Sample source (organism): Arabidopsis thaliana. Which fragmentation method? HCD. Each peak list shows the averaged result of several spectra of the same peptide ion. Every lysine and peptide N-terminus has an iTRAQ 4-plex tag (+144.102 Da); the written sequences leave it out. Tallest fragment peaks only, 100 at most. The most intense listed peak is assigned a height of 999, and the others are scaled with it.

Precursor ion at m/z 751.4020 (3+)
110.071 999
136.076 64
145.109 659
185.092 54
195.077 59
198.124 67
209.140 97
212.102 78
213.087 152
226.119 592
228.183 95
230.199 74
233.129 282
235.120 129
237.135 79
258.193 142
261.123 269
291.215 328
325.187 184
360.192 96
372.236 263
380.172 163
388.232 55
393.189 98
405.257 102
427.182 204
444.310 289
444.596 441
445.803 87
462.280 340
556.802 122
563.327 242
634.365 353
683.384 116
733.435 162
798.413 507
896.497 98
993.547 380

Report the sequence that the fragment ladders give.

Precursor neutral mass is 2251.184 Da (m/z 751.4020, charge state 3+).

From a start of water plus a proton (19.018), the y ions read from the C-terminal end:
y1 291.215: +272.197 = K(+144.10)
y2 405.257: +114.042 = N
y3 462.280: +57.023 = G
y4 563.327: +101.047 = T
y5 634.365: +71.038 = A
y6 733.435: +99.070 = V
y7 896.497: +163.062 = Y
y8 993.547: +97.050 = P
Subtracting the last y ion from MH+: 1258.64 = an open gap

b series from the N-terminal end, starting value H+ (1.007):
b1 258.193: +257.186 = L/I with the terminal +144.10
b2 372.236: +114.043 = N
b ion 683.384: +311.148 = an open gap
b ion 798.413: +115.029 = D

The complement of y 993.547 lies 461.24 from b 798.413: an open gap

Partial sequence: LN[gap 311.148]D[gap 461.24]PYVATGNK. L is written for L/I.

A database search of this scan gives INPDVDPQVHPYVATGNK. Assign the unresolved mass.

PDV accounts for the 311.148 gap (calc. 311.148).
PQVH accounts for the 461.24 gap (calc. 461.239).
The whole peptide comes to 2251.184 Da, against 2251.184 measured.

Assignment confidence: 0.99
Peak annotations: 110.071: Imm-H | 145.109: whole tag | 226.119: PQ internal | 798.413: b6 | 993.547: y8 | 634.365: y5 | 462.280: y3 | 291.215: y1 | 233.129: PY-CO internal | 261.123: PY internal | 372.236: b2 | 563.327: y4 | 427.182: PDVD internal | 325.187: PQV internal | 733.435: y6 | 213.087: PD internal | 258.193: b1 | 235.120: HP internal | 556.802: y9-H2O++ | 683.384: b5 | 405.257: y2 | 896.497: y7 | 209.140: VH-CO internal | 360.192: PYV internal | 237.135: VH internal | 212.102: NP internal | 230.199: a1 | 198.124: PQ-CO internal | 136.076: Imm-Y | 388.232: y2-NH3 | 185.092: PD-CO internal